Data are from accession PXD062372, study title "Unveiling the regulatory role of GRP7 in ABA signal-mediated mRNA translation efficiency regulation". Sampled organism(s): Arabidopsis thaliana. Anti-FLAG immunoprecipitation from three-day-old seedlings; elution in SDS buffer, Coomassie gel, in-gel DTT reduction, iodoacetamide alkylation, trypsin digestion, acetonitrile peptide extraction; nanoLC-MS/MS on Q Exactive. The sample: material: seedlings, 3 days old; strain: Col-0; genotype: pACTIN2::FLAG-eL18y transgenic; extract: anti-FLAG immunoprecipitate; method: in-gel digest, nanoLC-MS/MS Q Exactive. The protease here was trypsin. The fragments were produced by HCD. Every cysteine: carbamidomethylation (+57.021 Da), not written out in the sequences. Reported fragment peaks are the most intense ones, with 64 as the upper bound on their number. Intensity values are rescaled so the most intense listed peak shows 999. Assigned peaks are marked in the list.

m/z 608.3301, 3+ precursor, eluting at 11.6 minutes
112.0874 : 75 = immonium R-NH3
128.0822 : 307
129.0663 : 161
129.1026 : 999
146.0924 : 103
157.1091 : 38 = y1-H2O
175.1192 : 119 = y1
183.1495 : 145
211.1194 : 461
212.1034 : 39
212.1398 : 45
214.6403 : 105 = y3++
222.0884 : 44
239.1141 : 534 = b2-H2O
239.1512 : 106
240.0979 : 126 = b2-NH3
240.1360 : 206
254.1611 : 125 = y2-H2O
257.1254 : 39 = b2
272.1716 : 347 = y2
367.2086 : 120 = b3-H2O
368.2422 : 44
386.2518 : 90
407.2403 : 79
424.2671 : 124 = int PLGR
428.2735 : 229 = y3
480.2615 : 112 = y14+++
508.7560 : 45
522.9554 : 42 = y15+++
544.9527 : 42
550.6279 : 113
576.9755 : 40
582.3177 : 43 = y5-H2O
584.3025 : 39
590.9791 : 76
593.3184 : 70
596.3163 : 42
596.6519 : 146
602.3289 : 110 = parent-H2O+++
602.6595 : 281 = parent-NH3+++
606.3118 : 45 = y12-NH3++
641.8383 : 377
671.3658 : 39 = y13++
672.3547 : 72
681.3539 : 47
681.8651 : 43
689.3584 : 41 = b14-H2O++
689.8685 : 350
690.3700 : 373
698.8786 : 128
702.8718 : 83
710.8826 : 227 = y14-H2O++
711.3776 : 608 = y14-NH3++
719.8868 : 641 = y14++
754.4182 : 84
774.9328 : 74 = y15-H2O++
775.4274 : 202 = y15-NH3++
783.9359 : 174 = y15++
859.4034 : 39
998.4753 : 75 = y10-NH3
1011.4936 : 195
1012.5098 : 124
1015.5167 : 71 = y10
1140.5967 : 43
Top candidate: QQKPLGRPFGGGGDRPR
Certainty: 90%
Also possible: nothing close
Molecular formula: C78H127N29O22 | Theoretical neutral mass: 1821.9710 Da | Mass error: -1.4 ppm | Intensity explained: 47% | Cleavages seen: 7 of 16 | Species: Arabidopsis thaliana | Neutral mass: 1821.968 Da